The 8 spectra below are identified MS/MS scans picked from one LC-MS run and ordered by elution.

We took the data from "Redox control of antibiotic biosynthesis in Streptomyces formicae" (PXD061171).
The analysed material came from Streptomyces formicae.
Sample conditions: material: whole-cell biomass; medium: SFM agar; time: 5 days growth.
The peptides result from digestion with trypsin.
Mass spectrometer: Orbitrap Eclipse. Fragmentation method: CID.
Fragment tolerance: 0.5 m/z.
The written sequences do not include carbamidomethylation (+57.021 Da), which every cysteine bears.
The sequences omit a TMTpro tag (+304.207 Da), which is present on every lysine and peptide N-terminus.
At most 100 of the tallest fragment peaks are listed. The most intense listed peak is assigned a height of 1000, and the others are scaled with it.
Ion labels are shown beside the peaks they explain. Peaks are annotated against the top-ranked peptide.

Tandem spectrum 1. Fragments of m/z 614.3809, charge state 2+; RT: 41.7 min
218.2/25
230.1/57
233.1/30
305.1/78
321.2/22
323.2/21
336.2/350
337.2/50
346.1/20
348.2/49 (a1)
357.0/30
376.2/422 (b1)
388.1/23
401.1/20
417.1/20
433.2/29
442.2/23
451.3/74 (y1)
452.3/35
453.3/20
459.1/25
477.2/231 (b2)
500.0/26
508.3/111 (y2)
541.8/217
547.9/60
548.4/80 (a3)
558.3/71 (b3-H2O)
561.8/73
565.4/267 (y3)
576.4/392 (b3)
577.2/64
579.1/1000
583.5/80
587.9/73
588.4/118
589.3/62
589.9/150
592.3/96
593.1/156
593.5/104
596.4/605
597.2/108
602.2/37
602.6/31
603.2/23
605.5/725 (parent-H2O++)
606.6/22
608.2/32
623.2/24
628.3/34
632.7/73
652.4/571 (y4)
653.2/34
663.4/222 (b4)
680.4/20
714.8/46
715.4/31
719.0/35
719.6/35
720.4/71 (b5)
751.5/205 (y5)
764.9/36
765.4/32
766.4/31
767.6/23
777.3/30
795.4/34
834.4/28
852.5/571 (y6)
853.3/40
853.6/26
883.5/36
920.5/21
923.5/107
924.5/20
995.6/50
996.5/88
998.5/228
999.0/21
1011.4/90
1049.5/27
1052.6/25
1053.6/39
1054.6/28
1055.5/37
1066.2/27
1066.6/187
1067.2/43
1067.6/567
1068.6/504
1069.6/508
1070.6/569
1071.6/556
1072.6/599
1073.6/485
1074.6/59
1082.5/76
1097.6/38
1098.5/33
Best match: ATVSGGK
Conf.: very high, 99%
Mods: only the fixed ones; Formula: C41[13C]14H96N10[15N]4O16; Monoisotopic mass: 1226.7480 Da; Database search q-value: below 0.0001

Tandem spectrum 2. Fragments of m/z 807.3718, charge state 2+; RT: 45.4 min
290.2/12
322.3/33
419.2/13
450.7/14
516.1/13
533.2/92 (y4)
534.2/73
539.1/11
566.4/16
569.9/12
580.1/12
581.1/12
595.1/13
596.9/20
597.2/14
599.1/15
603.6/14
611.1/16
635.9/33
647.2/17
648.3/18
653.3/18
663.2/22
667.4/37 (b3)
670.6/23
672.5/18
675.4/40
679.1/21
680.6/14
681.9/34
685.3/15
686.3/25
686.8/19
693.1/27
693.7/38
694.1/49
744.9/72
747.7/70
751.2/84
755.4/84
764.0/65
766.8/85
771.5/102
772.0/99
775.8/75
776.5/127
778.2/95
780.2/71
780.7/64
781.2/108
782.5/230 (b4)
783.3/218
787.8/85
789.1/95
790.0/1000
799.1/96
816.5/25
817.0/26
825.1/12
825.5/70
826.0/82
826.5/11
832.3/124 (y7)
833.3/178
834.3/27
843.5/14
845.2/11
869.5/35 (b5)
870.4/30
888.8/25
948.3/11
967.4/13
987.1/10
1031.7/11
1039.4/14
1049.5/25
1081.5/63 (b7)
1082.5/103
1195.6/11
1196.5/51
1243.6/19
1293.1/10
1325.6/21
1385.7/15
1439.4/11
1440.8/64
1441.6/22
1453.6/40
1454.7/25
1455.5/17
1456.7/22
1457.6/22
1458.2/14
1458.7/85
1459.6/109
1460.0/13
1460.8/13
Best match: NFTDSPDNEDR
Conf.: high, 90%
Mods: only the fixed ones; Formula: C60[13C]7H101N17[15N]2O27; Monoisotopic mass: 1612.7290 Da; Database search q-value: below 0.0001

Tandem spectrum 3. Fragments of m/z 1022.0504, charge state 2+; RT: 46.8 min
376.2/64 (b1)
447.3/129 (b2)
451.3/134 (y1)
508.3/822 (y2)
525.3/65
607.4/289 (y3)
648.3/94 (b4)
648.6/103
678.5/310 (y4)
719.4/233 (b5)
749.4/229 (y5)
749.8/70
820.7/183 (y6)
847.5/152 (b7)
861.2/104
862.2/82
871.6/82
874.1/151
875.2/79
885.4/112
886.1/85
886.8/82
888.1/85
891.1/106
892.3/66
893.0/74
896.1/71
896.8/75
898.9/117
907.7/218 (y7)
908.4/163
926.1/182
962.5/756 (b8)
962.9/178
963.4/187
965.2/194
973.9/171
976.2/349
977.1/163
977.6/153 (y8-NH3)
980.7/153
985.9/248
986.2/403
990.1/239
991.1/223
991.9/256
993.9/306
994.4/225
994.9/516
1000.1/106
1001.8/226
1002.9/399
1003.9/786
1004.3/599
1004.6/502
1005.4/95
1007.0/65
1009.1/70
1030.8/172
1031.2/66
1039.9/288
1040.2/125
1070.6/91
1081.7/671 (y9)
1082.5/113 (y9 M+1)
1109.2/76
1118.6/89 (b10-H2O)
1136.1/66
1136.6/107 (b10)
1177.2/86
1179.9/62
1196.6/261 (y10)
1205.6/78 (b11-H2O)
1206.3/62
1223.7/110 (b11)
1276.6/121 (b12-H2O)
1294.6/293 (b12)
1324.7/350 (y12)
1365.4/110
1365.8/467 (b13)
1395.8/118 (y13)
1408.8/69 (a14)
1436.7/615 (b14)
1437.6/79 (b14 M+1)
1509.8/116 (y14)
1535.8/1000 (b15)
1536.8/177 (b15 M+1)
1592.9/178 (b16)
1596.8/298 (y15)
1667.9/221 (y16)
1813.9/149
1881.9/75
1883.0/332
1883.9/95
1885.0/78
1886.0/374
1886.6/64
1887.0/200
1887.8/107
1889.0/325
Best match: AASNAGADSSSAAAVGK
Conf.: very high, 99%
Mods: only the fixed ones; Formula: C72[13C]14H145N21[15N]4O31; Monoisotopic mass: 2042.0889 Da; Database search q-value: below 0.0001

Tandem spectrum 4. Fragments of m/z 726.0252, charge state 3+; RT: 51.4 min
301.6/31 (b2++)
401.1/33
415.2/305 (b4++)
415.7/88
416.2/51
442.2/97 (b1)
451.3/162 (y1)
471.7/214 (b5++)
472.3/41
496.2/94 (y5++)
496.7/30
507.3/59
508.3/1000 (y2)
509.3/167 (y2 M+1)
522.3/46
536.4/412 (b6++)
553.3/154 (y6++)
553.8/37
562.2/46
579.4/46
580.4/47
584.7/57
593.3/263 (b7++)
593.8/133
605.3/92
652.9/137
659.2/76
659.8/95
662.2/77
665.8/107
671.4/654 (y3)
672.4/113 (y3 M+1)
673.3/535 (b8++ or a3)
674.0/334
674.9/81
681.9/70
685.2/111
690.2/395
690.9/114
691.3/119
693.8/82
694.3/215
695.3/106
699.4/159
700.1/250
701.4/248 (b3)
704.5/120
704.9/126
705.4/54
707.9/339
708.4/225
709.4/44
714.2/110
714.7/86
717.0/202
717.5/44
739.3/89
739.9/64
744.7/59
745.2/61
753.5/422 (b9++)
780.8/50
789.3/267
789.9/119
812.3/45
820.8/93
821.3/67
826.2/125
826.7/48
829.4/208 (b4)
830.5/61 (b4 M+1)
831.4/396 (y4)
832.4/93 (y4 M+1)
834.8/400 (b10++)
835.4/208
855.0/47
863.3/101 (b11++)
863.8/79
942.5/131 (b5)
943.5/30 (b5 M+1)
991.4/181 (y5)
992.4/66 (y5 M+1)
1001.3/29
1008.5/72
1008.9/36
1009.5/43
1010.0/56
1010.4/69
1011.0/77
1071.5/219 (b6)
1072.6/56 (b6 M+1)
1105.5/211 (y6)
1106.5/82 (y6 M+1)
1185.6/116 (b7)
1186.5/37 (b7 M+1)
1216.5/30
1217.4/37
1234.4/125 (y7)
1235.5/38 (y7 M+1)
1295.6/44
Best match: HCVQLENCCYGK
Conf.: very high, 99%
Mods: only the fixed ones; Formula: C79[13C]14H148N22[15N]4O27S3; Monoisotopic mass: 2175.0520 Da; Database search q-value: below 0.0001

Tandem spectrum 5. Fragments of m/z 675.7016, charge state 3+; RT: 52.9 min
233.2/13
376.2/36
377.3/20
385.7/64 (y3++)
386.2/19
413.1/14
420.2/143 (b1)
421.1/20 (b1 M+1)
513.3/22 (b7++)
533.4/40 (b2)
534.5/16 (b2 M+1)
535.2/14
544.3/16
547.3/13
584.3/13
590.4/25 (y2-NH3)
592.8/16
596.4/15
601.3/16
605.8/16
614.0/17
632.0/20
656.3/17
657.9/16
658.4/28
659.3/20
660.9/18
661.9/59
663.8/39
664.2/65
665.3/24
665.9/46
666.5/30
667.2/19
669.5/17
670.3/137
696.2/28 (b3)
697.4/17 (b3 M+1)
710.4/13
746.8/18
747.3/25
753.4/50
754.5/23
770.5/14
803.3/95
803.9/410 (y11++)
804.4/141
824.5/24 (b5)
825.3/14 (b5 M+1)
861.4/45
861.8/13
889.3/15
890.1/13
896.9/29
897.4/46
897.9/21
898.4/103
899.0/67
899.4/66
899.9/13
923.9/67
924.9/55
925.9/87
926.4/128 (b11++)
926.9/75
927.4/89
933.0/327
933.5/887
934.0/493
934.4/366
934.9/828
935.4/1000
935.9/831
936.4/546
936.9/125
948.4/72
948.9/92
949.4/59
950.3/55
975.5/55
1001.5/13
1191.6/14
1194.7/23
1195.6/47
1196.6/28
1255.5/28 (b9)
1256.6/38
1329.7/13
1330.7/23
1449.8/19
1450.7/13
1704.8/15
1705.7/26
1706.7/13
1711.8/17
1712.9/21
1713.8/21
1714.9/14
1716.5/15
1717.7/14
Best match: DLYGANSTEYKR
Conf.: high, 90%
Mods: only the fixed ones; Formula: C77[13C]14H143N19[15N]4O28; Monoisotopic mass: 2024.0824 Da; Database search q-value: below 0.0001

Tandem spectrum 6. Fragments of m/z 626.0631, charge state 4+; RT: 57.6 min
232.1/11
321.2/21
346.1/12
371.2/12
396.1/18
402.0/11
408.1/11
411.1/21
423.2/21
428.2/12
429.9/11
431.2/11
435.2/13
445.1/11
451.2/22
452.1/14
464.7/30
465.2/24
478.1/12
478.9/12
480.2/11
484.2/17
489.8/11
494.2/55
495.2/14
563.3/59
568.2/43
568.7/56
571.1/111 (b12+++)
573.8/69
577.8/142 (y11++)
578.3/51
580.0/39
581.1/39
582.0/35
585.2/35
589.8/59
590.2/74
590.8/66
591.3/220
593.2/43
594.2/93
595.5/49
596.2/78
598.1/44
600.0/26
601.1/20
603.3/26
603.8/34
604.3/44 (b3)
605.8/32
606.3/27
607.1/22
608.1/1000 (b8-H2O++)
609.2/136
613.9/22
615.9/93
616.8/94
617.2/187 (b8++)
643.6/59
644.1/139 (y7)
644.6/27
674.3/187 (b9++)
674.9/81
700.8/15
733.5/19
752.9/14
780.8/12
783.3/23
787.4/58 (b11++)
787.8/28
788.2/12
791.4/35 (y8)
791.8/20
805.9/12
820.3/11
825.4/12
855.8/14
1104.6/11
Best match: EAVELRDDDPEHFGGQGVAR
Conf.: high, 90%
Mods: only the fixed ones; Formula: C100[13C]7H166N30[15N]2O37; Monoisotopic mass: 2500.2267 Da; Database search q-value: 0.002

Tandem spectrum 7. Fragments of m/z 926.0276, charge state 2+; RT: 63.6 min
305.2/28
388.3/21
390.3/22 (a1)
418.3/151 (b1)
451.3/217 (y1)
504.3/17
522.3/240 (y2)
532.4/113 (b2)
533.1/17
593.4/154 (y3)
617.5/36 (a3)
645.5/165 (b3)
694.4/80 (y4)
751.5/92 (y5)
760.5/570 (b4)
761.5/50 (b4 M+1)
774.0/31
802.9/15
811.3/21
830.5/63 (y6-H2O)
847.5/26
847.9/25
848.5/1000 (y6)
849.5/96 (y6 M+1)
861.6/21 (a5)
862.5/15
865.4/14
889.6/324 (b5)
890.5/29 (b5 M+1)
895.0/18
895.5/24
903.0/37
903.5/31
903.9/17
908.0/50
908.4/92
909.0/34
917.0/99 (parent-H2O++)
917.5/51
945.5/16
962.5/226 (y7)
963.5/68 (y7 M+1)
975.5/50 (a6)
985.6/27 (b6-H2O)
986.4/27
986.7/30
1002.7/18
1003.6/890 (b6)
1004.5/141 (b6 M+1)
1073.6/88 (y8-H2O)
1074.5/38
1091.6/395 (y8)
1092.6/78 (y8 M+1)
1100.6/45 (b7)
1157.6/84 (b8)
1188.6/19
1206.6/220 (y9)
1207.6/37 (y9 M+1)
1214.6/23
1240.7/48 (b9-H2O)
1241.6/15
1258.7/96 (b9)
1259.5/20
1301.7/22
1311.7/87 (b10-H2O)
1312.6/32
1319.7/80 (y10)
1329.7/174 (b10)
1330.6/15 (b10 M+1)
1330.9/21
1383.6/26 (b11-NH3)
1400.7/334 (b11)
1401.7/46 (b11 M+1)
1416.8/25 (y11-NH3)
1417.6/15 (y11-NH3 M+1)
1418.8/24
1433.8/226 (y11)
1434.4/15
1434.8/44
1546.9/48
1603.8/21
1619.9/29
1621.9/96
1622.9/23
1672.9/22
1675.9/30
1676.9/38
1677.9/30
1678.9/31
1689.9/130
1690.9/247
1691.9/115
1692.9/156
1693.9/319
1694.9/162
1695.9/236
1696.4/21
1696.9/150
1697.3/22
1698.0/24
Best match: LNIDENPGTAAK
Conf.: very high, 99%
Mods: only the fixed ones; Formula: C68[13C]14H137N17[15N]4O26; Monoisotopic mass: 1850.0395 Da; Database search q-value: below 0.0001

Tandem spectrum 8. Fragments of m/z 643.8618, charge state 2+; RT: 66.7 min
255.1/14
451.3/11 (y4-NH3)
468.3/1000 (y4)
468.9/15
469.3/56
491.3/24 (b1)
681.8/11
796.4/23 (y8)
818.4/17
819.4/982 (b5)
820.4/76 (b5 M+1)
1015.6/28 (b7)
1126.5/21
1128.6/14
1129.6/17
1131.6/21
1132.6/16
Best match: WGVGDPVPR
Conf.: high, 90%
Mods: only the fixed ones; Formula: C53[13C]7H92N14[15N]2O15; Monoisotopic mass: 1285.7104 Da; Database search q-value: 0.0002